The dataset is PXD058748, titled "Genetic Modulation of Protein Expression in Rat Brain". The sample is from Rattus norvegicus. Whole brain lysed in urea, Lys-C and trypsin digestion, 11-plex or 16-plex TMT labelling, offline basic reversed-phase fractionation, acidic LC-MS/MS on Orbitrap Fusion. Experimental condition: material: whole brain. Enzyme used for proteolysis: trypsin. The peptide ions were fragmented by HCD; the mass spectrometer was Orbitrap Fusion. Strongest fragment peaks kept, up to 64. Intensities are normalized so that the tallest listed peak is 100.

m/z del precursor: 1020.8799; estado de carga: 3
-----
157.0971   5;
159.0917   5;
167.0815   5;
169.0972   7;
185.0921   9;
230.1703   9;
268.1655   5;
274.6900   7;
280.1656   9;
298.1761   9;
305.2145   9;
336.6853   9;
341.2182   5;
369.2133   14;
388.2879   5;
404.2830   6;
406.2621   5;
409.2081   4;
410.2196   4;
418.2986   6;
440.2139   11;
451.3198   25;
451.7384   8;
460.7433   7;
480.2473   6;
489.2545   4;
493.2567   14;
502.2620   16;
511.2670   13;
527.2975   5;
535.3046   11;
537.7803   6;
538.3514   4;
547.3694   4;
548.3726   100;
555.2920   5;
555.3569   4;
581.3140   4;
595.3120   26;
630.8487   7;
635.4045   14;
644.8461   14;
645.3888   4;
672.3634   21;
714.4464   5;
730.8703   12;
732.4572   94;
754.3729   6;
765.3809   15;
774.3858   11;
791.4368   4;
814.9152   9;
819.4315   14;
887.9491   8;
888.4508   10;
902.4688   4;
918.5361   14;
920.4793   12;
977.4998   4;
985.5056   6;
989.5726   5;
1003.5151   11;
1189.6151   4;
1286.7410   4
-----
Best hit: [TMTpro]-TEHFTTPAVGDSVQPSLAWPSPK[TMTpro] [99%]
Modifications: a TMTpro tag on the N-terminus and a TMTpro tag on K23
Elemental formula: C127[13C]14H216N30[15N]4O41
Precursor error: -1.1 ppm
Bonds covered: 17 of 22
Protein's organism: Rattus norvegicus
Measured neutral mass: 3059.618 Da
Fragment assignments:
- 451.3198: y1
- 548.3726: y2
- 274.6900: y2(2+)
- 635.4045: y3
- 732.4572: y4
- 918.5361: y5
- 989.5726: y6
- 1286.7410: y9
- 406.2621: b1
- 535.3046: b2
- 672.3634: b3
- 336.6853: b3(2+)
- 819.4315: b4
- 410.2196: b4(2+)
- 920.4793: b5
- 460.7433: b5(2+)
- 511.2670: b6(2+)
- 1189.6151: b8
- 595.3120: b8(2+)
- 644.8461: b9(2+)
- 730.8703: b11(2+)
- 774.3858: b12(2+)
- 887.9491: b14(2+)
- 714.4464: y4-H2O
- 902.4688: b5-H2O
- 451.7384: b5-H2O(2+)
- 1003.5151: b6-H2O
- 502.2620: b6-H2O(2+)
- 765.3809: b12-H2O(2+)
- 814.9152: b13-H2O(2+)
- 791.4368: a4
- 157.0971: int. VG
- 167.0815: int. PS-H2O
- 169.0972: int. PA
- 185.0921: int. PS
- 268.1655: int. PAV
- 280.1656: int. PSL-H2O
- 298.1761: int. PSL
- 369.2133: int. TPAV
- 440.2139: int. PAVGD
- 555.2920: int. PSLAW
- 159.0917: Imm-W
- 305.2145: tag ion
- 888.4508: b14(2+) M+1